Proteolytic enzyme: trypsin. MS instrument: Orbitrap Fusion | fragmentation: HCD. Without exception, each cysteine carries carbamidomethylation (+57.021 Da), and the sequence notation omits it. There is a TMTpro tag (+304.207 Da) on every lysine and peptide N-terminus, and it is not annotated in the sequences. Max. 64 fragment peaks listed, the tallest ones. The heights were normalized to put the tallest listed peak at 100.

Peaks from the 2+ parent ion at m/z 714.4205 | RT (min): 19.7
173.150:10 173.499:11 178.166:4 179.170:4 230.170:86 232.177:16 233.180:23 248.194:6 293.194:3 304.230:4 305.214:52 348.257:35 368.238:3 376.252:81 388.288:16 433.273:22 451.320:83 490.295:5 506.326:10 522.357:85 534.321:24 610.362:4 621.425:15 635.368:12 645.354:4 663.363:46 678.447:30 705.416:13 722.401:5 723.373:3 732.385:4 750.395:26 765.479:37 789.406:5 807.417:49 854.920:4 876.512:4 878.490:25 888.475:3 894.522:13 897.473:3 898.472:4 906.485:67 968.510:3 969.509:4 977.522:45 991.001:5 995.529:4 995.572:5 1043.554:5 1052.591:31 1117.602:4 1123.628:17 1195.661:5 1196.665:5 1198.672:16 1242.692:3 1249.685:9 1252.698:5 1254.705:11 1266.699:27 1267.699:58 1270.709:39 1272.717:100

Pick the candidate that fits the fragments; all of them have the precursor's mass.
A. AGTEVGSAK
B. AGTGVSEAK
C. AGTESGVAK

Select C (AGTESGVAK). Matching the b and y ions to the spectrum gives 12 for A, 10 for B and 16 for C.

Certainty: 99%
Matched peaks:
305.21: whole tag
348.26: a1
376.25: b1
433.27: b2
451.32: y1
506.33: a3
522.36: y2
534.32: b3
621.43: y3
635.37: a4
645.35: b4-H2O
663.36: b4
678.45: y4
705.42: precursor-H2O++
722.40: a5
732.39: b5-H2O
750.40: b5
765.48: y5
789.41: b6-H2O
807.42: b6
876.51: y6-H2O
878.49: a7
888.48: b7-H2O
894.52: y6
906.49: b7
977.52: b8
995.57: y7
1052.59: y8